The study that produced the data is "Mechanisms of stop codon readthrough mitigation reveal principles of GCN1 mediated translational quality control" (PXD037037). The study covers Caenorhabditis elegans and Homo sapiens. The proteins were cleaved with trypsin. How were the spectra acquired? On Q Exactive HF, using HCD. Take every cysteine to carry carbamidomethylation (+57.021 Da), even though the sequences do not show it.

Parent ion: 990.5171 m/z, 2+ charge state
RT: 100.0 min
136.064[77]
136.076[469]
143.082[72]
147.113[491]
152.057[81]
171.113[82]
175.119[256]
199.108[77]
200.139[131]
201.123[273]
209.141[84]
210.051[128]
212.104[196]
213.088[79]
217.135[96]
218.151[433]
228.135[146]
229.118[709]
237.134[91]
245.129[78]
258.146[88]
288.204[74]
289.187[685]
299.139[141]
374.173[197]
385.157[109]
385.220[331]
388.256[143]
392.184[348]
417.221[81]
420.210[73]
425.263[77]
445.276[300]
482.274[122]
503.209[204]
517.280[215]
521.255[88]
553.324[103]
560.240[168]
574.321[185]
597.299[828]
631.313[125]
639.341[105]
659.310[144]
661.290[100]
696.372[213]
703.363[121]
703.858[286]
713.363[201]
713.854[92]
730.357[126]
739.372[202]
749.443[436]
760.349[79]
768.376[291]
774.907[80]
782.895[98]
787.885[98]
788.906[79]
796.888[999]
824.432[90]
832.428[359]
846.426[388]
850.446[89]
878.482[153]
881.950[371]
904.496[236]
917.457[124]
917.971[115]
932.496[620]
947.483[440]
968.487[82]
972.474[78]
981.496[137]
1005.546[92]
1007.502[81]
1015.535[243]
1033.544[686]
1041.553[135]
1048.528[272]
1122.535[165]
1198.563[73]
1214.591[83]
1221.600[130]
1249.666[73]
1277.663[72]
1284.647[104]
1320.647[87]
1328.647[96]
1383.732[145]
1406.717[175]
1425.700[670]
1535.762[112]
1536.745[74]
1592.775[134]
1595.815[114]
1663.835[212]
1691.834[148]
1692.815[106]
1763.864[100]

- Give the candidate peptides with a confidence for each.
  DLRPDVHVTPFEEGVAAK
Est. probability: 0.99

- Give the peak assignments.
  b_14++ (796.888); b_5+ (597.299); b_2+ (229.118); b_9+ (1033.544); y_3+ (289.187); b_8+ (932.496); y_1+ (147.113); y_9+ (947.483); y_2+ (218.151); b_15++ (846.426); b_16++ (881.950); y_8-H2O+ (832.428); b_3+ (385.220); y_5+ (445.276); b_13++ (768.376); b_12++ (703.858); a_2+ (201.123); y_10+ (1048.528); b_9-H2O+ (1015.535); a_8+ (904.496); b_9++ (517.280); b_6+ (696.372); internal-PFE (374.173); y_6+ (574.321); b_12+ (1406.717); internal-PFEEG (560.240); b_15+ (1691.834); internal-GVA (228.135); y_13+ (1383.732); y_4+ (388.256); precursor-H2O++ (981.496); b_14+ (1592.775); y_2-H2O+ (200.139); b_17++ (917.457); b_4+ (482.274); y_7+ (703.363); y_15+ (1595.815); b_13+ (1535.762); b_11++ (639.341); y_12+ (1284.647); b_14-H2O++ (787.885); internal-PF-CO (217.135); a_9+ (1005.546); internal-VH (237.134); internal-VH-CO (209.141); internal-VA (171.113); internal-PD (213.088); internal-PF (245.129); internal-TP (199.108); a_11+ (1249.666); internal-AA (143.082); b_11+ (1277.663)

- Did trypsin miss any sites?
  No.

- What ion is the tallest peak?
  m/z 796.888 is b_14++: the first 14 residues (DLRPDVHVTPFEEG), charge 2+.

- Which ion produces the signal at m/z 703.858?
  At m/z 703.858: b_12++, corresponding to the first 12 residues (DLRPDVHVTPFE), charge 2+.

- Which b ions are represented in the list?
  b2, b3, b4, b5, b6, b8, b9, b11, b12, b13, b14, b15, b16 and b17.